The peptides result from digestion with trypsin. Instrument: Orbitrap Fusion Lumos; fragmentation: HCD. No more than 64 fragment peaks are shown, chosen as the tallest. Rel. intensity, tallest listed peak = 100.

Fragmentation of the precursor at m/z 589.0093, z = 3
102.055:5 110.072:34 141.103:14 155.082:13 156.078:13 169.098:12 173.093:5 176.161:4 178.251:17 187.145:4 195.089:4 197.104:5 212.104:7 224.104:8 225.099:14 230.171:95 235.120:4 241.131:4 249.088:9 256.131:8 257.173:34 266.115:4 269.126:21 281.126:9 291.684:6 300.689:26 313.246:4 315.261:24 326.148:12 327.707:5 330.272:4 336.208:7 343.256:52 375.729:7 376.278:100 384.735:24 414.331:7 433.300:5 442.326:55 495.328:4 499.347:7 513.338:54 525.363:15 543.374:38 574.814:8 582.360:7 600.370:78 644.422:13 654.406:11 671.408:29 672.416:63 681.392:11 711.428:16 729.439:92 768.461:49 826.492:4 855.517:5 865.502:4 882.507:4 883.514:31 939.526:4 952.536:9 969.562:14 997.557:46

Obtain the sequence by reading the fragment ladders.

The precursor's neutral mass is 1764.006 Da, given m/z 589.0093 and charge 3+.

Reading the y ions from the C-terminus, with water plus a proton (19.018) as the start:
y1 376.278: +357.260 = K(+229.16)
y2 513.338: +137.060 = H
y3 600.370: +87.032 = S
y4 671.408: +71.038 = A
y5 768.461: +97.053 = P
y6 882.507: +114.046 = N
y7 939.526: +57.019 = G
Remainder from the last y ion to MH+: 825.49 = a gap of unknown composition

b-ion series, N-terminus onward, starting at 1.007 (a proton):
b1 343.256: +342.249 = L/I with the terminal +229.16
b2 442.326: +99.070 = V
b3 543.374: +101.048 = T
b4 672.416: +129.042 = E
b5 729.439: +57.023 = G
b6 826.492: +97.053 = P
b7 883.514: +57.022 = G
b8 997.557: +114.043 = N

We match the spectrum to [TMT6plex]-IVTEGPGNPASHK[TMT6plex], calculated mass 1763.994 Da. Telling L from I takes more than these masses.

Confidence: confident
Peaks accounted for: 102.055 (immonium E), 110.072 (immonium H), 141.103 (internal-PA-CO), 155.082 (internal-GP), 169.098 (internal-PA), 197.104 (internal-SH-CO), 212.104 (internal-NP), 225.099 (internal-SH), 230.171 (cleaved tag), 256.131 (internal-PAS), 257.173 (y2 2+), 269.126 (internal-PGN), 291.684 (y3-H2O 2+), 300.689 (y3 2+), 315.261 (a1), 326.148 (internal-GPGN), 336.208 (y4 2+), 343.256 (b1), 375.729 (y5-H2O 2+), 376.278 (y1), 384.735 (y5 2+), 414.331 (a2), 442.326 (b2), 495.328 (y2-H2O), 513.338 (y2), 525.363 (b3-H2O), 543.374 (b3), 582.360 (y3-H2O), 600.370 (y3), 644.422 (a4), 654.406 (b4-H2O), 671.408 (y4), 672.416 (b4), 711.428 (b5-H2O), 729.439 (b5), 768.461 (y5), 826.492 (b6), 855.517 (a7), 865.502 (b7-H2O), 882.507 (y6), 883.514 (b7), 939.526 (y7), 969.562 (a8), 997.557 (b8)